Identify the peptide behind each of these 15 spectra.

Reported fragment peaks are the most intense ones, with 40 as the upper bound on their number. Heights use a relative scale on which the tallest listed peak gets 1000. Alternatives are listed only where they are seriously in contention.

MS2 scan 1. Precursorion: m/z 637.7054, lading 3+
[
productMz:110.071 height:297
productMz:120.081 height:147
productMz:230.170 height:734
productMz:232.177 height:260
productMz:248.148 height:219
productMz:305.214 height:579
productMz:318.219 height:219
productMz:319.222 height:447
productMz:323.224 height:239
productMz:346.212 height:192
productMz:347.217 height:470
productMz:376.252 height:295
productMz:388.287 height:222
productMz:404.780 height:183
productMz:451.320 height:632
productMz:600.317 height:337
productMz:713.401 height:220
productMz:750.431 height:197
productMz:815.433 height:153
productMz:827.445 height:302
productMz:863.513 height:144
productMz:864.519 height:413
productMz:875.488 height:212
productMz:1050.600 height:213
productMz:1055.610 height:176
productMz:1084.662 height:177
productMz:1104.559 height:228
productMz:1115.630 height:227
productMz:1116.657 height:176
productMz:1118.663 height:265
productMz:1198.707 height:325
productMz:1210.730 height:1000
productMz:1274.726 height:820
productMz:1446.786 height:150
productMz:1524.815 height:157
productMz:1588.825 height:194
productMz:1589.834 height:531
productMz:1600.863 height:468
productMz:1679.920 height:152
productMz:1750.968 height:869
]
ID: [+304.2071]-AK[+304.2071]FENLC[+45.9877]K[+304.2071]
Confidence: 0.90
Matched peaks:
* 451.320 = y1
* 600.317 = y2
* 713.401 = y3
* 827.445 = y4
* 376.252 = b1
* 404.780 = b2^2
* 1084.662 = b4
* 1198.707 = b5
* 120.081 = imm(F)
* 305.214 = intact tag

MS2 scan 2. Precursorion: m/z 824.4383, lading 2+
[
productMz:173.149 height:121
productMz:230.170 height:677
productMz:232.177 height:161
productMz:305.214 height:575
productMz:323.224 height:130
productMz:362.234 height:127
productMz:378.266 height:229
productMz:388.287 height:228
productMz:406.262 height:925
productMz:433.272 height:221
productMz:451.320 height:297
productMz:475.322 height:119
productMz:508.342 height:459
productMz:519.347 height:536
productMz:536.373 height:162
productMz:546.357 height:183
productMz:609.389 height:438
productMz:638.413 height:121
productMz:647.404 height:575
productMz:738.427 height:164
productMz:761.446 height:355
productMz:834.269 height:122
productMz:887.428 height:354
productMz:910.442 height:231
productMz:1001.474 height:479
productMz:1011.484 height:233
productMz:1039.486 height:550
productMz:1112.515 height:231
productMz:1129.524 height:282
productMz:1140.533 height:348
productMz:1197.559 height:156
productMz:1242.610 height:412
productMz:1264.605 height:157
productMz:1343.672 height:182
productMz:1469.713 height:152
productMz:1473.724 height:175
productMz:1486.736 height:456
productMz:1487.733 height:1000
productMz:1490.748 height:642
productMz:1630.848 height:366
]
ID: [+304.2071]-TLQNC[+45.9877]ETGK[+304.2071]
Confidence: 0.90
Matched peaks:
* 451.320 = y1
* 508.342 = y2
* 609.389 = y3
* 738.427 = y4
* 887.428 = y5
* 1001.474 = y6
* 1129.524 = y7
* 1242.610 = y8
* 406.262 = b1
* 519.347 = b2
* 647.404 = b3
* 761.446 = b4
* 910.442 = b5
* 1039.486 = b6
* 1140.533 = b7
* 1197.559 = b8
* 378.266 = a1
* 1011.484 = a6
* 305.214 = intact tag

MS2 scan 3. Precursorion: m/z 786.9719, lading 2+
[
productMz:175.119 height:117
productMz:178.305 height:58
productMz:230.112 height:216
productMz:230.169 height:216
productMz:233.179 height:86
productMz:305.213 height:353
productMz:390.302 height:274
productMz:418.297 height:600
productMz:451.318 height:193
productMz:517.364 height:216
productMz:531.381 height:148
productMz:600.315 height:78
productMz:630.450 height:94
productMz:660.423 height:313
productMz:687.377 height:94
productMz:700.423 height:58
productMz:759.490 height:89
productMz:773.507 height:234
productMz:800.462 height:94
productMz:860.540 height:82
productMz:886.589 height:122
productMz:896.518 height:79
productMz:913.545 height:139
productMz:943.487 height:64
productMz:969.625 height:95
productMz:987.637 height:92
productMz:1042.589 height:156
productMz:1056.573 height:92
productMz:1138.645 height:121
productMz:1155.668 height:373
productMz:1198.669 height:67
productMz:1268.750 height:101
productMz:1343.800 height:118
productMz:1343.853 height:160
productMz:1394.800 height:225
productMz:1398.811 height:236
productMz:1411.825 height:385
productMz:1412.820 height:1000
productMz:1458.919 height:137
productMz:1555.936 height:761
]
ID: [+304.2071]-LVLETLC[+45.9877]K[+304.2071]
Confidence: 0.90
Matched peaks:
* 451.318 = y1
* 600.315 = y2
* 943.487 = y5
* 1056.573 = y6
* 418.297 = b1
* 517.364 = b2
* 630.450 = b3
* 759.490 = b4
* 860.540 = b5
* 390.302 = a1
* 305.213 = intact tag

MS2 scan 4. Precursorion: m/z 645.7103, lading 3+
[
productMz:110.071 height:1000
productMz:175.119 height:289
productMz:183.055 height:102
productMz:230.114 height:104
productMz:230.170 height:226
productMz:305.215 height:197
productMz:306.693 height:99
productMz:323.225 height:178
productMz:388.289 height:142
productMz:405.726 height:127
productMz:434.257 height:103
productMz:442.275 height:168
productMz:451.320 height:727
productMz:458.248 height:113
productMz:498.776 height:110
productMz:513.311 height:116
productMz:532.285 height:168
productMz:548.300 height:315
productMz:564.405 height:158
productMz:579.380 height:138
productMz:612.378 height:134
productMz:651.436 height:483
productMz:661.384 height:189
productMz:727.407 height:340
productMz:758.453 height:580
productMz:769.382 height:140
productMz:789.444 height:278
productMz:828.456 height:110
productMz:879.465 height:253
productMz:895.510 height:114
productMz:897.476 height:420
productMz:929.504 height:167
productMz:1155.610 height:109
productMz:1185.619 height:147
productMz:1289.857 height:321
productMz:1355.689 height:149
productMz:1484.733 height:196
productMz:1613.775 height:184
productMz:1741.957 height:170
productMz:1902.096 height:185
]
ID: (tmtpro)-HAVDTSVNGVSIK(tmtpro)
Confidence: 0.99
PTMs: a TMTpro tag on the N-terminus and a TMTpro tag on K13
Bonds covered: 10 of 12
Matched peaks:
* 451.320 = y1
* 564.405 = y2
* 651.436 = y3
* 442.275 = b1
* 513.311 = b2
* 612.378 = b3
* 306.693 = b3^2
* 727.407 = b4
* 828.456 = b5
* 458.248 = b6^2
* 1185.619 = b9
* 405.726 = b5-H2O^2
* 897.476 = b6-H2O
* 498.776 = b7-H2O^2
* 110.071 = imm(H)
* 305.215 = intact tag

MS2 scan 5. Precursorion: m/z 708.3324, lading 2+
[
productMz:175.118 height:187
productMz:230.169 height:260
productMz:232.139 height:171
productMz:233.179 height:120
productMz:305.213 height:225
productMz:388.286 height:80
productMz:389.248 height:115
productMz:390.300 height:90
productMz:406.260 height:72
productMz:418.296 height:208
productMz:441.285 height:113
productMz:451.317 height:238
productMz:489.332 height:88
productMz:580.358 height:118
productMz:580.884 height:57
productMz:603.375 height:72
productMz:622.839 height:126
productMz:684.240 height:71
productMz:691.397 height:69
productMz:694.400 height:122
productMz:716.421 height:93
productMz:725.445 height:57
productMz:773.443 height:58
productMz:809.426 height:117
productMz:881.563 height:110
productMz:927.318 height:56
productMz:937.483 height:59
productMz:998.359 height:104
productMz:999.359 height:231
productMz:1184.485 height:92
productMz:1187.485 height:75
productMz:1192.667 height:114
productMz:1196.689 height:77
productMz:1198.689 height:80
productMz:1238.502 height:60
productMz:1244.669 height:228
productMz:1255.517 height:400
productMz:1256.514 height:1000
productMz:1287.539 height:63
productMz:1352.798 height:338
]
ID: [+304.2071]-LAGGESSC[+45.9877]EGR
Confidence: 0.90
Matched peaks:
* 175.118 = y1
* 232.139 = y2
* 684.240 = y6
* 927.318 = y9
* 998.359 = y10
* 418.296 = b1
* 489.332 = b2
* 603.375 = b4
* 390.300 = a1
* 305.213 = intact tag

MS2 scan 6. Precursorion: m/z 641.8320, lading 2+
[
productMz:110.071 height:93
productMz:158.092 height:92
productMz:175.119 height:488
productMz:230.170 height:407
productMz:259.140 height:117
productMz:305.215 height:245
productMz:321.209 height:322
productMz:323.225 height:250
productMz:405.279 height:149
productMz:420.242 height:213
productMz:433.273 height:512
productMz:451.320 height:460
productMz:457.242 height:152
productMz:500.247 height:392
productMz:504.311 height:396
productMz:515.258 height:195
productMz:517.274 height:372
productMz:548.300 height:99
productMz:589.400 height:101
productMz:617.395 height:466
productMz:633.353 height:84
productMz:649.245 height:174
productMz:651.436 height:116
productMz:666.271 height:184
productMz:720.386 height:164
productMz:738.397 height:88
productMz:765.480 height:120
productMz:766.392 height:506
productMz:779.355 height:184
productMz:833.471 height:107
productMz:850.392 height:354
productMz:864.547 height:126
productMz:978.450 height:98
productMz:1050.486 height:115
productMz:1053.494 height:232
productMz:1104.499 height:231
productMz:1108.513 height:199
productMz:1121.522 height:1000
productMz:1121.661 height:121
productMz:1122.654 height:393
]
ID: [+304.2071]-QALC[+45.9877]PGSTR
Confidence: 0.90
Matched peaks:
* 175.119 = y1
* 517.274 = y5
* 259.140 = y5^2
* 666.271 = y6
* 779.355 = y7
* 850.392 = y8
* 433.273 = b1
* 504.311 = b2
* 617.395 = b3
* 766.392 = b4
* 158.092 = y1-NH3
* 500.247 = y5-NH3
* 649.245 = y6-NH3
* 405.279 = a1
* 589.400 = a3
* 738.397 = a4
* 305.215 = intact tag

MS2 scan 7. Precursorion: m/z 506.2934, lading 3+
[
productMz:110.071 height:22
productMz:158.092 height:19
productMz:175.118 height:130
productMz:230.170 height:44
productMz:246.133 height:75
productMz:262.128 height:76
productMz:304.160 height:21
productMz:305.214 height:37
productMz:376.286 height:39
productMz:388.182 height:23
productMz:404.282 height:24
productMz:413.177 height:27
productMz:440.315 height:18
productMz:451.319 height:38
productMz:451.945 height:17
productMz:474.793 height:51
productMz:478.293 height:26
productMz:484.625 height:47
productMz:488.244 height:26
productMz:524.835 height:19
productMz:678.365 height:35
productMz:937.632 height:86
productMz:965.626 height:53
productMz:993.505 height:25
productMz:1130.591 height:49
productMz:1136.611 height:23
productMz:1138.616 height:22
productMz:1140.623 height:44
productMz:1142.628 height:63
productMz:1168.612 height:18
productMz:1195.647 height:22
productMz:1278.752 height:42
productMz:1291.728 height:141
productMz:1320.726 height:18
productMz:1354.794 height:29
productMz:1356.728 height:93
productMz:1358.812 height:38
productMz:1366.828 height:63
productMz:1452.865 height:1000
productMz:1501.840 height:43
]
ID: (tmtpro)-VK(tmtpro)EM(ox)TER
Confidence: 0.90
PTMs: a TMTpro tag on the N-terminus, a TMTpro tag on K2 and oxidation on M4
Bonds covered: 4 of 6
Matched peaks:
* 175.118 = y1
* 304.160 = y2
* 404.282 = b1
* 965.626 = b3
* 158.092 = y1-NH3
* 388.182 = y3-NH3
* 488.244 = y4-CH4SO
* 1278.752 = b6-CH4SO
* 376.286 = a1
* 937.632 = a3
* 305.214 = intact tag

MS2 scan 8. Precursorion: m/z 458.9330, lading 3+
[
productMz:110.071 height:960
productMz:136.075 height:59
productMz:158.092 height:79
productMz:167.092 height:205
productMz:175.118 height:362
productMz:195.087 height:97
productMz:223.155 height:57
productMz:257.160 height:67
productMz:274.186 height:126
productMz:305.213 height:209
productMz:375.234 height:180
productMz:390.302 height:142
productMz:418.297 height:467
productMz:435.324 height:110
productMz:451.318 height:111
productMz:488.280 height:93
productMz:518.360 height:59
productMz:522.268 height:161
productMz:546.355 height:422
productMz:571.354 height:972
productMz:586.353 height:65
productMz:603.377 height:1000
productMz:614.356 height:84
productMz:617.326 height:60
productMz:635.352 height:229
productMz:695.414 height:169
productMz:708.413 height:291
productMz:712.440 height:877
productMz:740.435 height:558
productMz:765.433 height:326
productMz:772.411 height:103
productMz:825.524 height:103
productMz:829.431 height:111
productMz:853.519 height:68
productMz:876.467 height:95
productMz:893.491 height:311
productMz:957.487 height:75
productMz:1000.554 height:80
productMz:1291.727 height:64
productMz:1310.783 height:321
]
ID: (tmtpro)-LQGHLM(ox)TVR
Confidence: 0.99
PTMs: a TMTpro tag on the N-terminus and oxidation on M6
Bonds covered: 8 of 8
Matched peaks:
* 175.118 = y1
* 274.186 = y2
* 375.234 = y3
* 522.268 = y4
* 635.352 = y5
* 772.411 = y6
* 829.431 = y7
* 957.487 = y8
* 418.297 = b1
* 546.355 = b2
* 603.377 = b3
* 740.435 = b4
* 853.519 = b5
* 1000.554 = b6
* 158.092 = y1-NH3
* 257.160 = y2-NH3
* 571.354 = y5-CH4SO
* 708.413 = y6-CH4SO
* 765.433 = y7-CH4SO
* 893.491 = y8-CH4SO
* 586.353 = b3-NH3
* 390.302 = a1
* 518.360 = a2
* 712.440 = a4
* 825.524 = a5
* 167.092 = internal GH-CO
* 195.087 = internal GH
* 110.071 = imm(H)
* 305.213 = intact tag

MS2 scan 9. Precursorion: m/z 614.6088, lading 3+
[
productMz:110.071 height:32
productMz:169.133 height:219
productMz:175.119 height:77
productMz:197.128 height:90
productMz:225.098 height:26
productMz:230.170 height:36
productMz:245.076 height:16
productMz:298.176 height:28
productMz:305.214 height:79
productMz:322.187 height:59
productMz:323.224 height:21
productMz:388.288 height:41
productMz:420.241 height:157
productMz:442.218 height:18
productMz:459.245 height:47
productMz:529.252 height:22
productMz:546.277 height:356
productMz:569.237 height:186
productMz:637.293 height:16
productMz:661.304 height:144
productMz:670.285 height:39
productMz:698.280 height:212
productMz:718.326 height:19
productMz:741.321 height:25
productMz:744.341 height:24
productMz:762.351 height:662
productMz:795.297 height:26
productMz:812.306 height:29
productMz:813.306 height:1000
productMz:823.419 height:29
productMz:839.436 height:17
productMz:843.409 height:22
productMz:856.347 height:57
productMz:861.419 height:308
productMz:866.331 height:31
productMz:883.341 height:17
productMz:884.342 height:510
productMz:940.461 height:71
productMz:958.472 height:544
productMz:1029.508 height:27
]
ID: [+304.2071]-DC[+45.9877]EDAPVTDSHFR
Confidence: 0.90
Matched peaks:
* 175.119 = y1
* 322.187 = y2
* 459.245 = y3
* 546.277 = y4
* 661.304 = y5
* 762.351 = y6
* 861.419 = y7
* 958.472 = y8
* 1029.508 = y9
* 637.293 = y11^2
* 420.241 = b1
* 569.237 = b2
* 698.280 = b3
* 813.306 = b4
* 884.342 = b5
* 442.218 = y3-NH3
* 529.252 = y4-NH3
* 744.341 = y6-H2O
* 843.409 = y7-H2O
* 940.461 = y8-H2O
* 795.297 = b4-H2O
* 866.331 = b5-H2O
* 670.285 = a3
* 856.347 = a5
* 169.133 = internal PV-CO
* 197.128 = internal PV
* 225.098 = internal SH
* 245.076 = internal ED
* 298.176 = internal PVT
* 110.071 = imm(H)
* 305.214 = intact tag

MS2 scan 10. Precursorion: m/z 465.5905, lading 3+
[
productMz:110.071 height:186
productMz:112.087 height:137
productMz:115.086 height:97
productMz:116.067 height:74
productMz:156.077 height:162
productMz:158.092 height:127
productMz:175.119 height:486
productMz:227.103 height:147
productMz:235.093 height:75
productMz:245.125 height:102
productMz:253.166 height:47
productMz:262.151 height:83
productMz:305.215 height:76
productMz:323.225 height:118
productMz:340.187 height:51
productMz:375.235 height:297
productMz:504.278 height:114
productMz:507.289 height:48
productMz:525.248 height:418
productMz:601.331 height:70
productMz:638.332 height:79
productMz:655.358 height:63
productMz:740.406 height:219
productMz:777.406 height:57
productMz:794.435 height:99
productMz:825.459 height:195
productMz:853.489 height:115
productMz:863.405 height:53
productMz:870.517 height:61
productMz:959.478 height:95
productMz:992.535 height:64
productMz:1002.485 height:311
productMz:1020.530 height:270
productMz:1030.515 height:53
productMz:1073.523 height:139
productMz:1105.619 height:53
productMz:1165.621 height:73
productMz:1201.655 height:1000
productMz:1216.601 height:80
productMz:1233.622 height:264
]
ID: [+304.2071]-AC[+45.9877]IRPEISR
Confidence: 0.90
Matched peaks:
* 175.119 = y1
* 262.151 = y2
* 375.235 = y3
* 504.278 = y4
* 601.331 = y5
* 870.517 = y7
* 525.248 = b2
* 638.332 = b3
* 794.435 = b4
* 1020.530 = b6
* 158.092 = y1-NH3
* 245.125 = y2-NH3
* 740.406 = y6-NH3
* 853.489 = y7-NH3
* 1002.485 = y8-NH3
* 777.406 = b4-NH3
* 992.535 = a6
* 227.103 = internal PE
* 340.187 = internal PEI
* 112.087 = imm(R-NH3)
* 305.215 = intact tag

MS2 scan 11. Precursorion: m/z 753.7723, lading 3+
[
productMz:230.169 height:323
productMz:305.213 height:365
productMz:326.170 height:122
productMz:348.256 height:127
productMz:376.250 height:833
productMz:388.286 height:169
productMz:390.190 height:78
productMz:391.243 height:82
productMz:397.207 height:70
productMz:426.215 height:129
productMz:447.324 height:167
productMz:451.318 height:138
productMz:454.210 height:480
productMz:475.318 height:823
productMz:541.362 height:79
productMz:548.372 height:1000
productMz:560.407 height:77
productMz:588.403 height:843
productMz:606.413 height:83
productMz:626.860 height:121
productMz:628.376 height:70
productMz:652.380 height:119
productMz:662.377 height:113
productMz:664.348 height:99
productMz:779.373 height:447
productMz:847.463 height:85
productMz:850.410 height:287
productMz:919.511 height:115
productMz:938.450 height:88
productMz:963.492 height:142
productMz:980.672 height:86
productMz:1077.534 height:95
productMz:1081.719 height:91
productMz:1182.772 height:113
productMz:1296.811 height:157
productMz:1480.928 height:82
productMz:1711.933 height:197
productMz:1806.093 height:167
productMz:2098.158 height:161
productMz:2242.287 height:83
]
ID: [+304.2071]-C[+45.9877]PLDALNTTK[+304.2071]PK[+304.2071]
Confidence: 0.90
Matched peaks:
* 451.318 = y1
* 548.372 = y2
* 980.672 = y3
* 1081.719 = y4
* 541.362 = y4^2
* 1182.772 = y5
* 1296.811 = y6
* 1480.928 = y8
* 1806.093 = y11
* 454.210 = b1
* 664.348 = b3
* 779.373 = b4
* 850.410 = b5
* 963.492 = b6
* 1077.534 = b7
* 1711.933 = b10
* 847.463 = b10-H2O^2
* 426.215 = a1
* 326.170 = internal PLD
* 397.207 = internal PLDA
* 305.213 = intact tag

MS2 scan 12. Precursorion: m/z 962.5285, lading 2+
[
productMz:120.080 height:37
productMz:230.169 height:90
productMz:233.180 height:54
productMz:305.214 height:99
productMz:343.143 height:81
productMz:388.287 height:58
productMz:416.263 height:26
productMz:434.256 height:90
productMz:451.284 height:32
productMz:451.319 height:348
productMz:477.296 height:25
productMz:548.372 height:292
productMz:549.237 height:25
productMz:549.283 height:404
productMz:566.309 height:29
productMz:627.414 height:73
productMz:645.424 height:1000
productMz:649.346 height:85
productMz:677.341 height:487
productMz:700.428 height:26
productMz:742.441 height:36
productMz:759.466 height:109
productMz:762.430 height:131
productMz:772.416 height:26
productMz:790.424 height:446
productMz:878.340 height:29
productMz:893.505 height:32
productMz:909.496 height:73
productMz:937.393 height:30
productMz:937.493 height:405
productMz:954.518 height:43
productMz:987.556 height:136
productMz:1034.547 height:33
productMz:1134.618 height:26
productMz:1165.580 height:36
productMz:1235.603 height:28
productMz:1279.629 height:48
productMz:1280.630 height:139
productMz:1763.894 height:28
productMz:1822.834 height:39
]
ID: (tmtpro)-EDQIFPMNPPK(tmtpro)
Confidence: 0.99
PTMs: a TMTpro tag on the N-terminus and a TMTpro tag on K11
Bonds covered: 10 of 10
Matched peaks:
* 451.319 = y1
* 548.372 = y2
* 645.424 = y3
* 759.466 = y4
* 987.556 = y6
* 1134.618 = y7
* 434.256 = b1
* 549.283 = b2
* 677.341 = b3
* 790.424 = b4
* 937.493 = b5
* 1034.547 = b6
* 1165.580 = b7
* 1279.629 = b8
* 627.414 = y3-H2O
* 742.441 = y4-NH3
* 772.416 = b4-H2O
* 649.346 = a3
* 762.430 = a4
* 909.496 = a5
* 343.143 = internal PMN
* 120.080 = imm(F)
* 305.214 = intact tag

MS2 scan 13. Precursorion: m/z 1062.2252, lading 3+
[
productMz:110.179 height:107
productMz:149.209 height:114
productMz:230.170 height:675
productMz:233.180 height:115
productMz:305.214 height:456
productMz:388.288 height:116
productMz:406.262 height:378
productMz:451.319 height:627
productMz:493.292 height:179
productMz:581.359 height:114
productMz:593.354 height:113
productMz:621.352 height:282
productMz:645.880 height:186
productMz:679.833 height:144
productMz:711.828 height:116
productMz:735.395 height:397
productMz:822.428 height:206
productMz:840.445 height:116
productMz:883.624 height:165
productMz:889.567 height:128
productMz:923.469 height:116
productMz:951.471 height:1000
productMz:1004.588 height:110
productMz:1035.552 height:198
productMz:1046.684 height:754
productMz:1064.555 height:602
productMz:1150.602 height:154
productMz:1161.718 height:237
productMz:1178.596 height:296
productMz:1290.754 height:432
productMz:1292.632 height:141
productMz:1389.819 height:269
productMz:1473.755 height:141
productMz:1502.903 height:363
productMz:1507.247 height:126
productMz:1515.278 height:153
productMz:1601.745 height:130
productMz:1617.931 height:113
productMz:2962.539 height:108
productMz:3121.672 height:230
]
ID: (tmtpro)-TSQNSELNNM(ox)QDLVEDYK(tmtpro)K(tmtpro)
Confidence: 0.99
PTMs: a TMTpro tag on the N-terminus, oxidation on M10, a TMTpro tag on K18 and a TMTpro tag on K19
Bonds covered: 17 of 18
Matched peaks:
* 451.319 = y1
* 883.624 = y2
* 1046.684 = y3
* 1161.718 = y4
* 581.359 = y4^2
* 1290.754 = y5
* 645.880 = y5^2
* 1389.819 = y6
* 1502.903 = y7
* 1617.931 = y8
* 406.262 = b1
* 493.292 = b2
* 621.352 = b3
* 735.395 = b4
* 822.428 = b5
* 951.471 = b6
* 1064.555 = b7
* 1178.596 = b8
* 1292.632 = b9
* 593.354 = a3
* 923.469 = a6
* 1150.602 = a8
* 840.445 = internal EDYK(tmtpro)
* 305.214 = intact tag

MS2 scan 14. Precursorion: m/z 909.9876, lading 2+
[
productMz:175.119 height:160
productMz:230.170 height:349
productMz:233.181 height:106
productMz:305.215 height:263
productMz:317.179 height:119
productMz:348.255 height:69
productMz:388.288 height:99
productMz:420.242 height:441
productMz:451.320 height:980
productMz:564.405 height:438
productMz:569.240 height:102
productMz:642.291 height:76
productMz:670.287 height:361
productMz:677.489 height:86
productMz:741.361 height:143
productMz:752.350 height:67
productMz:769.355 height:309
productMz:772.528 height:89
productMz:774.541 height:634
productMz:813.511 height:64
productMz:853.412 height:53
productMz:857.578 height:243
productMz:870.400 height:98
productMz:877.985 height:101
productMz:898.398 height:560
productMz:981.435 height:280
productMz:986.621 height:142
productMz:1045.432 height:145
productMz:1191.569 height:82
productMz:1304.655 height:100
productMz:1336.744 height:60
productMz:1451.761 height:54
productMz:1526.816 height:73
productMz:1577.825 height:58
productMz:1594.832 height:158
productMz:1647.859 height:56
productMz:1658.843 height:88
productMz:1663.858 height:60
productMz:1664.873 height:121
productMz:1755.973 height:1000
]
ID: [+304.2071]-DC[+45.9877]TVEM[+15.9949]PILK[+304.2071]
Confidence: 0.90
Matched peaks:
* 451.320 = y1
* 564.405 = y2
* 677.489 = y3
* 774.541 = y4
* 420.242 = b1
* 569.240 = b2
* 670.287 = b3
* 769.355 = b4
* 898.398 = b5
* 1045.432 = b6
* 857.578 = y5-CH4SO
* 986.621 = y6-CH4SO
* 981.435 = b6-CH4SO
* 1191.569 = b8-CH4SO
* 1304.655 = b9-CH4SO
* 642.291 = a3
* 741.361 = a4
* 870.400 = a5
* 877.985 = p-CH4SO^2
* 305.215 = intact tag

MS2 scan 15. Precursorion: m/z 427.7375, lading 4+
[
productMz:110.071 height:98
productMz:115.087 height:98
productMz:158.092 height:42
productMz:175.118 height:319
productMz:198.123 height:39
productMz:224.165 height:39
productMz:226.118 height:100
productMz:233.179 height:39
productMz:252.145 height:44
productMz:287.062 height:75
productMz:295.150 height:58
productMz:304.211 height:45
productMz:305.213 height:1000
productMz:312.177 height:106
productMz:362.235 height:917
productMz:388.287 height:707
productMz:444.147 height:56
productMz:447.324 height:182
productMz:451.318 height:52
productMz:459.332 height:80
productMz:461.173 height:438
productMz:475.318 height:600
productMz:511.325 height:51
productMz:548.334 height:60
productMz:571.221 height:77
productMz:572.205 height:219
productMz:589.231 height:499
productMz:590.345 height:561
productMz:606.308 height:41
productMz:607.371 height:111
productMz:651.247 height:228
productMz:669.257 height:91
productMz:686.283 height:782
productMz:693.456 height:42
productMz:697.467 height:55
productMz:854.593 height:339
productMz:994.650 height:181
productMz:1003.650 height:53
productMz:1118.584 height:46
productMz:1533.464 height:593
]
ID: [+304.2071]-GIDK[+304.2071]PQC[+45.9877]HR
Confidence: 0.90
Matched peaks:
* 175.118 = y1
* 312.177 = y2
* 461.173 = y3
* 589.231 = y4
* 686.283 = y5
* 1118.584 = y6
* 362.235 = b1
* 475.318 = b2
* 590.345 = b3
* 158.092 = y1-NH3
* 295.150 = y2-NH3
* 444.147 = y3-NH3
* 571.221 = y4-H2O
* 572.205 = y4-NH3
* 669.257 = y5-NH3
* 447.324 = a2
* 198.123 = internal PQ-CO
* 226.118 = internal PQ
* 287.062 = internal C[+45.9877]H
* 548.334 = internal DK[+304.2071]
* 110.071 = imm(H)
* 305.213 = intact tag

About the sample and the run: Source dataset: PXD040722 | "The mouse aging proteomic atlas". The sample under study is from Mus musculus. The protein sample was treated with trypsin for digestion. Mass spectrometer: Orbitrap Fusion Lumos.